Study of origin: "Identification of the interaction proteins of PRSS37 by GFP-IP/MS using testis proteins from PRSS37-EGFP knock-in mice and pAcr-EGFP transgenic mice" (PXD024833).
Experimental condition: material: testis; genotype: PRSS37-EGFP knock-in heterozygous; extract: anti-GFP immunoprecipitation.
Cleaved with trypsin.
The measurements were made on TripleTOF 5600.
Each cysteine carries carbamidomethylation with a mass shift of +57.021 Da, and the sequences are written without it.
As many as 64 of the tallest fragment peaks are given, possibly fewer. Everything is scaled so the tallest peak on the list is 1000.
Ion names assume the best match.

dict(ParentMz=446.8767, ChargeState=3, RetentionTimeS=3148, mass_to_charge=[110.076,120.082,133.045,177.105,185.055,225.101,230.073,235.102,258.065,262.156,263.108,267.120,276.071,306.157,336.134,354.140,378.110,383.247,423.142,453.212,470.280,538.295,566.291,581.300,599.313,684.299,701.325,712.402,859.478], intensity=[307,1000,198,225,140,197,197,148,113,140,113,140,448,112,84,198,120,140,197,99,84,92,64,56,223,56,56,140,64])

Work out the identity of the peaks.
120.08,F immonium
177.11,a2
599.31,y5
133.05,C(cam) immonium
423.14,int(FCD)
383.25,y3
712.40,y6
453.21,int(ESHV)
470.28,y4
859.48,y7
581.30,y5-H2O

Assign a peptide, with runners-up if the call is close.
- GFCDFLESHVK	confident, 99%